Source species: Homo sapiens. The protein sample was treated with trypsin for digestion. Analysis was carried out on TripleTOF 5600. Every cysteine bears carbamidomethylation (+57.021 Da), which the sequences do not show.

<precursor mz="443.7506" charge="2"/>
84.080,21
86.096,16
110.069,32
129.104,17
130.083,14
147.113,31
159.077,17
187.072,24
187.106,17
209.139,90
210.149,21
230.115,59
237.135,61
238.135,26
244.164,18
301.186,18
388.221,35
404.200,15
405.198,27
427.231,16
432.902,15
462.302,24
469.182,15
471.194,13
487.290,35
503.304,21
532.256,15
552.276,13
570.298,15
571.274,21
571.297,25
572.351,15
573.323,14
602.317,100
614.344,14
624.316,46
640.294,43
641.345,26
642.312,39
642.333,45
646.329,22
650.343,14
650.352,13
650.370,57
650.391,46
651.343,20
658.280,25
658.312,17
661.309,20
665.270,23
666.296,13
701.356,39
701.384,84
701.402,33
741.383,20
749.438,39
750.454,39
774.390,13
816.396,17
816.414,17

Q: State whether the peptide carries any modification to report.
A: No, there is none to report.

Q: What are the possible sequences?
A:
#1 HVYSRPK, 0.98

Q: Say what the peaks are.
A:
m/z 147.11: y1
m/z 244.16: y2
m/z 487.29: y4
m/z 650.37: y5
m/z 749.44: y6
m/z 237.14: b2
m/z 129.10: y1-18
m/z 209.14: a2
m/z 84.08: imm K-17
m/z 110.07: imm H